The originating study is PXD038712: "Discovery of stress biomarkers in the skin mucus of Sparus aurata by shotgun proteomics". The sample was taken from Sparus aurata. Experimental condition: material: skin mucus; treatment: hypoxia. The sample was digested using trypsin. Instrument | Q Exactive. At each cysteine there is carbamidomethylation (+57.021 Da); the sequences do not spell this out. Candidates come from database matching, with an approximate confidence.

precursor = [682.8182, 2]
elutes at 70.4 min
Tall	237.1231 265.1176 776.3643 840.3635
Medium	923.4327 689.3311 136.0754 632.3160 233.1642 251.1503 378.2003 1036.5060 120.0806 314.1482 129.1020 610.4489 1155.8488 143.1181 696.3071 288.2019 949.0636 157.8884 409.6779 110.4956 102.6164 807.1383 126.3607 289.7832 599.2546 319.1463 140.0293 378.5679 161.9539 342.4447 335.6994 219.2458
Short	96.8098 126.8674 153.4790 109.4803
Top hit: TYLFSGPNYM(ox)R
ID confidence: secure, 99%
Formula: C62H89N15O18S
Theoretical neutral mass: 1363.6231 Da
Matched intensity: 58%
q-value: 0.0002
Source protein: Hemopexin (hpxb, A0A671UCQ0)
Residues: 262-272
Organism: Sparus aurata
Observed mass: 1363.622 Da
Ion assignments: 237.1231 a2, 265.1176 b2, 776.3643 y7-64, 840.3635 y7, 923.4327 y8-64, 689.3311 y6-64, 136.0754 imm(Y), 632.3160 y5-64, 378.2003 b3, 120.0806 imm(F), 696.3071 y5, 599.2546 y4